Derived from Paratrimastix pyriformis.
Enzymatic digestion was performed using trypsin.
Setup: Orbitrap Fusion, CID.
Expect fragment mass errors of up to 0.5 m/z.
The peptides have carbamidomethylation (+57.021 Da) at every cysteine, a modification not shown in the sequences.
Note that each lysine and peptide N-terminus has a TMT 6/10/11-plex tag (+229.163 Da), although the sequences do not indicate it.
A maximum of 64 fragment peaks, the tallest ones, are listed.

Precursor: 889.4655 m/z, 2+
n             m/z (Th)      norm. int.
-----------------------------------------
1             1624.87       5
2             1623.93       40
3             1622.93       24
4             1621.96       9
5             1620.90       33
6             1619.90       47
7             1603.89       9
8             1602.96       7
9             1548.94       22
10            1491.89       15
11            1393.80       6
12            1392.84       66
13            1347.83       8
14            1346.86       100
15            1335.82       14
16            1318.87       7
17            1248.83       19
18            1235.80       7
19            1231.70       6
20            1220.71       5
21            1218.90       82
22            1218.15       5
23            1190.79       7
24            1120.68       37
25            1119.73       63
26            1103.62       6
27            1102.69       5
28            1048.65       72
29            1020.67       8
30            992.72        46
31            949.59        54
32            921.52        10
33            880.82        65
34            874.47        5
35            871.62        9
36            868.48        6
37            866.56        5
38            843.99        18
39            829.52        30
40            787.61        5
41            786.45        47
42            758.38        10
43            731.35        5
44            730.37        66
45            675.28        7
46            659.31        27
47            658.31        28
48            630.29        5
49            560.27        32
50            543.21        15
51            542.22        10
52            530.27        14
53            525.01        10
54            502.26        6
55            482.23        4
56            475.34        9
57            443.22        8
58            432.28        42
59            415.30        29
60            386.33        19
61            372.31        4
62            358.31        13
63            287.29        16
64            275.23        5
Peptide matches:
#1 GVGSQQYVAVQPCR, 99%
Mods: only the fixed ones; Formula: C73[13C]4H125N22[15N]O23S; Precursor error: +1.2 ppm; Matched intensity: 75%; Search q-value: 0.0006; Source protein: DOMON domain-containing protein (PAPYR_83, A0ABQ8UWN4); Position in protein: 50-63; Taxon: Paratrimastix pyriformis; Neutral mass: 1776.916 Da; Cleavage: one end was not made by the enzyme; Order not shown by the fragments: P12-C13
Explained peaks:
y3 432.28
y4 560.27
y6 730.37
y7 829.52
y8 992.72
y9 1120.68
y10 1248.83
y11 1335.82
y12 1392.84
y13 1491.89
b1 287.29
b2 386.33
b3 443.22
b4 530.27
b5 658.31
b6 786.45
b7 949.59
b8 1048.65
b9 1119.73
b10 1218.90
b11 1346.86
b13 1603.89
y4-H2O 542.22
y4-NH3 543.21
y9-NH3 1103.62
y10-NH3 1231.70
a2 358.31
a4 502.26
a5 630.29
a6 758.38
a7 921.52
a8 1020.67
a10 1190.79
prec-H2O^2+ 880.82
y6 isotope 731.35
b6 isotope 787.61
b11 isotope 1347.83
y12 isotope 1393.80